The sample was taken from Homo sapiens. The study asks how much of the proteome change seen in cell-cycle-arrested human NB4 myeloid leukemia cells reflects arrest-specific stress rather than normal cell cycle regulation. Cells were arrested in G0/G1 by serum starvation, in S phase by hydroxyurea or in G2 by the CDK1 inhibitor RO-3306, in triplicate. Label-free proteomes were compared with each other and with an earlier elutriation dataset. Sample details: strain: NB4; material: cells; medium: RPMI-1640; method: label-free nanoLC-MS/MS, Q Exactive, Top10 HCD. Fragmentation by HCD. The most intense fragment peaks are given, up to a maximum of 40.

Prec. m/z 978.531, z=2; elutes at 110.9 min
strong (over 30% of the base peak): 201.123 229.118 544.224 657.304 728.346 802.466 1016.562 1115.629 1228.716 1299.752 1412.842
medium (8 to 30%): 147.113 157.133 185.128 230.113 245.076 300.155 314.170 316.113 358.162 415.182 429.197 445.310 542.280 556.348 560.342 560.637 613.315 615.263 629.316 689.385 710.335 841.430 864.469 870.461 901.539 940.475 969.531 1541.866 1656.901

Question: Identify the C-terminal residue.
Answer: Glycine [G].

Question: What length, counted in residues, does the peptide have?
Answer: Length: 18 residues.

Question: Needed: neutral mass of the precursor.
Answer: The m/z less the proton mass (1.00728), all multiplied by 2, is 1955.047 Da.

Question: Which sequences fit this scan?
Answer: DLADELALVDVIEDKLKG
How sure: firm

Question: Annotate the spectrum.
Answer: y4 445.310, y5 560.342, y6 689.385, y7 802.466, y8 901.539, y9 1016.562, y10 1115.629, y11 1228.716, y12 1299.752, y13 1412.842, y14 1541.866, y15 1656.901, y16++ 864.469, b2 229.118, b3 300.155, b4 415.182, b5 544.224, b6 657.304, b7 728.346, b8 841.430, b7-H2O 710.335, a2 201.123, a6 629.316, parent-H2O++ 969.531, int LA-CO 157.133, int LA 185.128, int DE 245.076, int ELA 314.170, int ADE 316.113, int DEL 358.162, int LADE 429.197

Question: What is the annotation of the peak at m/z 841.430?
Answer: The signal at m/z 841.430 corresponds to b8, namely the first 8 residues (DLADELAL), charge 1+.

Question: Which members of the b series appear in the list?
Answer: b2, b3, b4, b5, b6, b7 and b8.

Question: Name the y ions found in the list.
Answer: y4, y5, y6, y7, y8, y9, y10, y11, y12, y13, y14, y15 and y16.